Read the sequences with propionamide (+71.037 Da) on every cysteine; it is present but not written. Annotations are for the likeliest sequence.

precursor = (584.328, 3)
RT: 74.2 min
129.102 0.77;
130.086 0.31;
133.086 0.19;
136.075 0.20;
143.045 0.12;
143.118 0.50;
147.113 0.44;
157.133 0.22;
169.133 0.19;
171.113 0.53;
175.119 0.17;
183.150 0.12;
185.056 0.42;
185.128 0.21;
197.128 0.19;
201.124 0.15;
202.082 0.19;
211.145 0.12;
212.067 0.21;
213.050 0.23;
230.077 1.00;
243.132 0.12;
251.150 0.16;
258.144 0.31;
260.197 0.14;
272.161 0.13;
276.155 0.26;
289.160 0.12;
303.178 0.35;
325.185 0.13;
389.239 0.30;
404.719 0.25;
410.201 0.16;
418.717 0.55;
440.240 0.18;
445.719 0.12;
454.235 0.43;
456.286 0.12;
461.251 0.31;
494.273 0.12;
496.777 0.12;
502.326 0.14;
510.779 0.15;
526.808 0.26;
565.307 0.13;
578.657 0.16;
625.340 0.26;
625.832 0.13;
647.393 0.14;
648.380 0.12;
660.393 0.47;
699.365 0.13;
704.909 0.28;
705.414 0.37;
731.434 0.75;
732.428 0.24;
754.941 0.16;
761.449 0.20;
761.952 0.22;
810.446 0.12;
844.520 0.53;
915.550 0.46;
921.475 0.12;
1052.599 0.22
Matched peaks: y1 +K = 147.113 | y2 +E = 276.155 | y3 +L = 389.239 | y4 +L = 502.326 | y6 +SA = 660.393 | y7 +A = 731.434 | y8 +L = 844.520 | y9 +A = 915.550 | y10 +H = 1052.599 | y10++ = 526.808 | y12++ +KL = 647.393 | y13++ +D = 704.909 | y14++ +L = 761.449 | b2 +DN = 230.077 | b6 = 699.365 | b7++ +H = 418.717 | b8++ +A = 454.235 | b9++ +L = 510.779 | b12++ +ASA = 625.340 | y1-H2O = 129.102 | y1-NH3 = 130.086 | y2-H2O = 258.144 | b2-H2O = 212.067 | b2-NH3 = 213.050 | b7-NH3++ = 410.201 | b8-NH3++ = 445.719 | a2 = 202.082 | p-NH3+++ = 578.657 | internal AL-CO = 157.133 | internal AL = 185.128 | internal LE = 243.132 | internal LH = 251.150 | internal LAS = 272.161 | internal DKLH = 494.273 | y13++ isotope = 705.414 | y14++ isotope = 761.952
Putative IDs:
1) DNLDKLHALASALLEK 99%
Modifications: none
Formula: C77H131N21O25
Theoretical neutral mass: 1749.9625 Da
Explained intensity: 66%
Backbone bonds with an ion: 12 of 15
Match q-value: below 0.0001
Protein's organism: Bos taurus
Measured neutral mass: 1749.962 Da

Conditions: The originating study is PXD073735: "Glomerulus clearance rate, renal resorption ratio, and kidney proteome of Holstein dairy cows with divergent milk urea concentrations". The origin of the sample is Bos taurus. Sample conditions: strain: German Holstein; material: kidney cortex and medulla; medium: total mixed ration, 15% crude protein. The peptides result from digestion with trypsin. The mass spectrometer used for acquisition was Q Exactive HF.